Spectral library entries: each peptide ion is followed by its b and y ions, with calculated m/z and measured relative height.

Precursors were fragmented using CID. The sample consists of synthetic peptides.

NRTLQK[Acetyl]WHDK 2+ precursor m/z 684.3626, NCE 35
262.140 7 y2+
271.151 6 b2+
372.199 2 b3+
392.227 1 b6++
399.199 15 y3+
442.225 1 y6++
485.283 7 b4+
549.291 14 y8++
553.796 29 b8++
585.278 15 y4+
611.310 100 b9++
613.342 18 b5+
627.341 6 y9++
755.383 14 y5+
783.447 29 b6+
883.442 3 y6+
969.526 53 b7+
996.526 4 y7+
1097.574 9 y8+
1106.585 19 b8+
1221.612 5 b9+

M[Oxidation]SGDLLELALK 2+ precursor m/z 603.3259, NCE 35
235.075 32 b2+
260.197 38 y2+
287.184 2 y5++
292.096 5 b3+
331.234 40 y3+
343.726 5 y6++
400.268 2 y7++
407.123 30 b4+
444.318 65 y4+
457.781 12 y8++
486.292 10 y9++
520.207 48 b5+
529.808 12 y10++
573.361 100 y5+
633.291 25 b6+
686.445 100 y6+
762.334 25 b7+
799.529 58 y7+
875.418 22 b8+
914.556 30 y8+
946.455 45 b9+
971.577 98 y9+
1058.609 30 y10+
1059.539 52 b10+

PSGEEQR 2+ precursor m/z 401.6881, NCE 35
175.119 6 y1+
185.092 28 b2+
242.114 3 b3+
303.178 55 y2+
353.162 6 y6++
371.156 12 b4+
432.220 20 y3+
500.199 20 b5+
561.263 6 y4+
618.284 100 y5+
628.257 3 b6+
705.316 92 y6+

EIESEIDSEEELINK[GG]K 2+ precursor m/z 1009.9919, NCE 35
372.177 4 b3+
389.251 14 y2+
459.209 4 b4+
503.294 74 y3+
588.251 12 b5+
602.314 1 y9++
616.378 41 y4+
659.828 2 y10++
701.335 10 b6+
716.370 5 y11++
729.462 33 y5+
780.891 5 y12++
816.362 13 b7+
824.407 34 y13++
858.504 31 y6+
888.929 31 y14++
903.394 7 b8+
936.939 5 b15++
945.471 10 y15++
987.547 46 y7+
1032.437 7 b9+
1116.589 23 y8+
1161.479 9 b10+
1203.622 65 y9+
1290.522 12 b11+
1318.649 100 y10+
1403.606 17 b12+
1431.733 48 y11+
1516.690 17 b13+
1560.775 8 y12+
1630.733 4 b14+
1647.807 11 y13+
1776.850 2 y14+
1872.871 4 b15+

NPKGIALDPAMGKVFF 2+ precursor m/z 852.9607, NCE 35
313.155 2 y2+
340.198 3 b3+
397.219 3 b4+
510.303 8 b5+
540.318 2 y4+
554.795 2 b11++
581.341 9 b6+
583.305 2 b12++
597.340 7 y5+
598.313 18 y11++
647.353 8 b13++
683.365 4 y13++
694.425 16 b7+
696.887 33 b14++
728.380 6 y6+
747.413 62 y14++
770.421 58 b15++
795.939 7 y15++
799.417 2 y7+
809.452 87 b8+
896.470 100 y8+
977.541 7 b10+
1011.497 12 y9+
1108.582 13 b11+
1124.581 6 y10+
1165.603 6 b12+
1195.618 12 y11+
1293.698 4 b13+
1308.702 2 y12+
1365.724 14 y13+
1392.767 2 b14+

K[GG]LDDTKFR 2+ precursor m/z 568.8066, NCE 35
175.119 7 y1+
276.169 6 y4++
293.645 2 b4++
322.187 16 y2+
333.682 1 y5++
356.229 15 b2+
391.196 2 y6++
408.217 1 b6++
447.738 5 y7++
450.282 13 y3+
471.256 11 b3+
481.751 13 b7++
551.330 100 y4+
586.283 17 b4+
666.357 21 y5+
687.331 6 b5+
781.384 61 y6+
815.426 15 b6+
894.468 12 y7+
962.494 8 b7+

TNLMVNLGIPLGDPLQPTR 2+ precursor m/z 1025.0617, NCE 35
373.219 5 y3+
501.278 1 y4+
559.291 2 b5+
711.415 15 y6+
786.418 4 b7+
826.442 6 y7+
843.439 2 b8+
883.463 7 y8+
917.516 2 y17++
956.523 23 b9+
996.547 1 y9+
1093.600 100 y10+
1166.660 3 b11+
1206.684 6 y11+
1263.706 18 y12+
1338.709 3 b13+
1376.790 4 y13+
1490.833 6 y14+
1548.845 1 b15+
1589.901 2 y15+
1676.904 6 b16+

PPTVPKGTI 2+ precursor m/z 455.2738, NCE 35
195.113 4 b2+
233.150 3 y2+
290.171 1 y3+
296.160 2 b3+
358.221 1 y7++
389.727 19 b8++
395.229 17 b4+
406.747 100 y8++
418.266 2 y4+
515.319 30 y5+
614.387 8 y6+
620.377 14 b6+
677.398 3 b7+
715.435 13 y7+
778.446 3 b8+
812.488 17 y8+

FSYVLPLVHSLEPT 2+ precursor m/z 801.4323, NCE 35
235.108 1 b2+
346.161 5 y3+
398.171 5 b3+
448.248 3 y8++
459.245 3 y4+
497.239 13 b4+
528.797 2 b9++
553.316 2 y10++
572.313 2 b10++
602.850 4 y11++
610.324 31 b5+
628.856 10 b11++
683.336 20 y6+
684.382 20 y12++
693.377 20 b12++
707.376 9 b6+
727.898 12 y13++
741.903 57 b13++
782.404 34 y7+
820.460 6 b7+
895.488 4 y8+
919.529 8 b8+
992.541 94 y9+
1056.588 7 b9+
1105.625 27 y10+
1143.620 5 b10+
1204.694 6 y11+
1256.704 18 b11+
1367.757 2 y12+
1385.746 100 b12+

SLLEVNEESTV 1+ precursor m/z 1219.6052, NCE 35
435.209 2 y4+
443.250 8 b4+
542.318 14 b5+
564.251 1 y5+
656.361 7 b6+
678.294 24 y6+
777.362 15 y7+
785.404 45 b7+
906.405 11 y8+
914.447 100 b8+
1001.479 60 b9+
1019.489 18 y9+
1102.526 98 b10+

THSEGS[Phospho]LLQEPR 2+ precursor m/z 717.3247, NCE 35
239.114 11 b2+
272.172 17 y2+
326.146 3 b3+
340.108 1 b6++
396.650 2 b7++
401.214 8 y3+
453.192 3 b8++
455.188 3 b4+
490.234 2 y8++
512.210 5 b5+
529.273 100 y4+
554.755 1 y9++
581.742 3 b10++
630.269 2 b11++
642.357 17 y5+
666.801 4 y11++
679.208 4 b6+
755.441 6 y6+
905.376 3 b8+
922.439 2 y7+
979.461 4 y8+
1033.435 6 b9+
1108.503 2 y9+
1162.478 7 b10+
1195.535 14 y10+
1259.530 2 b11+